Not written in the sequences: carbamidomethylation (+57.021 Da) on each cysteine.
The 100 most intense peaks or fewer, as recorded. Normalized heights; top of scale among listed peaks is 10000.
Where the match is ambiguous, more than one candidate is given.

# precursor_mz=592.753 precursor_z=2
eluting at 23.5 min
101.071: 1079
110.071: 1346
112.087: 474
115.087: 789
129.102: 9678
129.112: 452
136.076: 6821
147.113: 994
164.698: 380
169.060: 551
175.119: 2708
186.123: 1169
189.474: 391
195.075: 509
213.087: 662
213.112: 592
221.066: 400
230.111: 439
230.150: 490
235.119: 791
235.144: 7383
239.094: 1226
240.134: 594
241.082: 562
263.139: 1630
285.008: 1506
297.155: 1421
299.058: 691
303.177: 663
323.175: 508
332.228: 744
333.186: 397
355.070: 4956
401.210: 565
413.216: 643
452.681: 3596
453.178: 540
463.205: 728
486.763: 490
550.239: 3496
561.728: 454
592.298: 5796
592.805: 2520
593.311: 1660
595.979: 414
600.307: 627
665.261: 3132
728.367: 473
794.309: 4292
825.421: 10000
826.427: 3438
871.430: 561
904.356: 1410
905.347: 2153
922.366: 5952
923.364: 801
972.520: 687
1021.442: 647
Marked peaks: 175.119 [y1], 303.177 [y2], 463.205 [y3], 550.239 [y4], 665.261 [y5], 794.309 [y6], 922.366 [y7], 1021.442 [y8], 263.139 [b2], 904.356 [y7-H2O], 905.347 [y7-NH3], 452.681 [y7-H2O++], 235.144 [a2], 101.071 [imm(Q)], 112.087 [imm(R-NH3)], 129.112 [imm(R)], 136.076 [imm(Y)], 923.364 [y7 13C]
Ranked matches: {"YVQEDSCQR": 0.99}
Modified residues: only the fixed ones | Molecular formula: C47H73N15O19S | Cleavages seen: 8 of 8 | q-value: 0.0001 | Protein match: Myotubularin-related protein 12 (Mtmr12, Q80TA6) | Position in protein: 61-69 | Taxon: Mus musculus | Residues the ladder does not order: none

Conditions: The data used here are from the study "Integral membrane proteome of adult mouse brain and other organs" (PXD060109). This one is from Mus musculus. Digested with trypsin.